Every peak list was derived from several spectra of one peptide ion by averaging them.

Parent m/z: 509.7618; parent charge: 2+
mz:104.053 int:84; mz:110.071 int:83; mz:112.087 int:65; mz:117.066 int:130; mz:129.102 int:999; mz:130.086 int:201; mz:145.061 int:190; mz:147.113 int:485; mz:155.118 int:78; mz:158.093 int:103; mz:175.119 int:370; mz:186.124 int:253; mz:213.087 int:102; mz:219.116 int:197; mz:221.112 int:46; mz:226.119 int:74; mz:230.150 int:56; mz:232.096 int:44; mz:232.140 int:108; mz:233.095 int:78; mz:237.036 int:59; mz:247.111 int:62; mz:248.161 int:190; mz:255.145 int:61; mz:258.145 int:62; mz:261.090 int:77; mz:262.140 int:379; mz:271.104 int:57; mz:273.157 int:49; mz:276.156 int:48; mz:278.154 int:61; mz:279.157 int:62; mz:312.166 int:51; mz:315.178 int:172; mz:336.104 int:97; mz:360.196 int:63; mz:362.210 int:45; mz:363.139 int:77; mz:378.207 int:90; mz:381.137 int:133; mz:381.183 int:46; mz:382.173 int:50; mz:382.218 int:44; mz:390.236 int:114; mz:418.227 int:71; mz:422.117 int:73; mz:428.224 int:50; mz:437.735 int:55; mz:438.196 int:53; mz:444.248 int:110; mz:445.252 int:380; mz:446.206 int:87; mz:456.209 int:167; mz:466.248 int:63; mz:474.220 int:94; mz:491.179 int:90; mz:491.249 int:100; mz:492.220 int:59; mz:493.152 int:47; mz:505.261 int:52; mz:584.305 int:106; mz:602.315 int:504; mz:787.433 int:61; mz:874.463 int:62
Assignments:
147.113: y(1)
262.140: y(2)
390.236: y(3)
505.261: y(4)
602.315: y(5)
787.433: y(7)
874.463: y(8)
437.735: y(8)++
466.248: y(9)++
145.061: b(2)
232.096: b(3)
129.102: y(1)-H2O
130.086: y(1)-NH3
584.305: y(5)-H2O
271.104: b(4)-H2O
117.066: a(2)
255.145: internal SGK-H2O
273.157: internal SGK
456.209: internal PN(deam)KD
Ranked matches:
- SGSGKPN(deam)KDK, 0.99
Mods: deamidation on N7
Chemical formula: C41H71N13O17
Theoretical neutral mass: 1017.5091 Da
Cleavages seen: 8 of 9
Source protein: Large ribosomal subunit protein uL11 (rplK, P0A7J7)
Position in protein: 88-97
Order not fixed by the main ion series: G4-K5

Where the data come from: The specimen is from Escherichia coli. Ions fragmented via HCD.